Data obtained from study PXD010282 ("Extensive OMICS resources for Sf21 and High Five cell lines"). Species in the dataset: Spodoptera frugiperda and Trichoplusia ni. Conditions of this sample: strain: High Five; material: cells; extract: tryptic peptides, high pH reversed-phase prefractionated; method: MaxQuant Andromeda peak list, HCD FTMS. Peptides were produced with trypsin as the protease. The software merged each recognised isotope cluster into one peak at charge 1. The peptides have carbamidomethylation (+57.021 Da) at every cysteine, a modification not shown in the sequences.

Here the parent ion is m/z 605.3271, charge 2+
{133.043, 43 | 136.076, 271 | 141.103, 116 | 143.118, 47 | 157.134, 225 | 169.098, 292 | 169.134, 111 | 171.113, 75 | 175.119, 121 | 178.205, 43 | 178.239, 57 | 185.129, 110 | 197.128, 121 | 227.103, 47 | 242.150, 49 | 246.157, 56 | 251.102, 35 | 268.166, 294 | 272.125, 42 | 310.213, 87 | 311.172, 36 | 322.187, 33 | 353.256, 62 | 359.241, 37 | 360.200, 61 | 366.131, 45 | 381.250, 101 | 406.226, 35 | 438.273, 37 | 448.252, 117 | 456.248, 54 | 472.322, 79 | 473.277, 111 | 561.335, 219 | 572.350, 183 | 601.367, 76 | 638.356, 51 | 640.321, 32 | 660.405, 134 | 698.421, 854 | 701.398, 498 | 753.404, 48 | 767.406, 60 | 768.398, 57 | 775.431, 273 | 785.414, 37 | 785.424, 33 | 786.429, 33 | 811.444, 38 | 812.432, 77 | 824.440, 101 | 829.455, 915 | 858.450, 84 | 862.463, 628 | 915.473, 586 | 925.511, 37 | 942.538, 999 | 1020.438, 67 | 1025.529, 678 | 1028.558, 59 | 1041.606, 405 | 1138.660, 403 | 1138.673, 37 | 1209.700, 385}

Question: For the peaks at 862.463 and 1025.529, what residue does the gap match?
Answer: The separation is 163.066, consistent with tyrosine (Y) at residue mass 163.063.

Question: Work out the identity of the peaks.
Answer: 1025.529 (y9) | 862.463 (y8) | 775.431 (y7) | 136.076 (immonium Y) | 157.134 (a2) | 561.335 (y5) | 660.405 (y6) | 175.119 (y1) | 448.252 (y4) | 185.129 (b2) | 366.131 (internal-YSD)

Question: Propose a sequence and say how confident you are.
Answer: ALYSDVLSSVR
Estimated probability: 99%

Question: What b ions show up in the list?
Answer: b2.

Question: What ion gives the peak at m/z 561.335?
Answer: mz=561.335; ion=y5; description=the last 5 residues (LSSVR), charge 1+

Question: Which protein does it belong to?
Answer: Exportin-1 (LOC113497767, A0A7E5VYT2, Trichoplusia ni), residues 397 to 407.